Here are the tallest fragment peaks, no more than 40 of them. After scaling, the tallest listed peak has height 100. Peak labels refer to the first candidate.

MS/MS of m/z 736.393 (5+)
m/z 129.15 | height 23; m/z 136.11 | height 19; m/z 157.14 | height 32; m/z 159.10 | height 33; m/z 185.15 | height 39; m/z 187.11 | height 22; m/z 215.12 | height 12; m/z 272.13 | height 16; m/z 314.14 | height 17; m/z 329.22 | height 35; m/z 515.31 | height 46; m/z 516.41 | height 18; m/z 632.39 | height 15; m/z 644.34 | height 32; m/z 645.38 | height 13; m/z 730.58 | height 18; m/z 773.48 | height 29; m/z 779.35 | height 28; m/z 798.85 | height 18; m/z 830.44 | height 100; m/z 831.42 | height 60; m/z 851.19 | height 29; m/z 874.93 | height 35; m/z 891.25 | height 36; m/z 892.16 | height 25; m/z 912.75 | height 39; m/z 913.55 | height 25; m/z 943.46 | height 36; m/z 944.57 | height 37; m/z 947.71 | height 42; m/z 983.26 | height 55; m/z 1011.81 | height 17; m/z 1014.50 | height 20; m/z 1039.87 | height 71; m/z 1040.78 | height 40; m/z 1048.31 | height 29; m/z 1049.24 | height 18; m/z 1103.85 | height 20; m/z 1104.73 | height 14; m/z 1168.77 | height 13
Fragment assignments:
272.13 → y2
329.22 → y3
515.31 → y4
644.34 → y5
773.48 → y6
830.44 → y7
943.46 → y8
1014.50 → y9
185.15 → b2
314.14 → b3
891.25 → b15²⁺
947.71 → b16²⁺
632.39 → b16³⁺
983.26 → b17²⁺
1039.87 → b18²⁺
1103.85 → b19²⁺
779.35 → b20³⁺
851.19 → b22³⁺
912.75 → b24³⁺
157.14 → a2 or y1-H2O
159.10 → immonium W
516.41 → y4 iso1
645.38 → y5 iso1
831.42 → y7 iso1
Interpretation: LAELEGRQEELLRENLALKELCLALGEEWGPR 0.99
PTMs: none | Calculated mass: 3676.9247 Da | Intensity explained: 70% | Bond coverage: 17 of 31 | Source protein: Coiled-coil domain-containing protein 85B (Ccdc85b, Q6PDY0) | Species: Mus musculus | Precursor neutral mass: 3676.929 Da

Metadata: Sample organism: Mus musculus. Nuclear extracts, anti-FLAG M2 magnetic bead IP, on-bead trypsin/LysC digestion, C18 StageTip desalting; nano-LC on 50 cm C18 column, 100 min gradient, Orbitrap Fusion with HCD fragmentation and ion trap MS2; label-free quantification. The sample: strain: TX1072 female embryonic stem cell line or derived clone; material: embryonic stem cell nuclear extract; extract: anti-FLAG immunoprecipitation, on-bead digest. The proteins underwent trypsin digestion. Data were collected with HCD fragmentation on Orbitrap Fusion. Expect fragment mass errors of up to 0.5 m/z.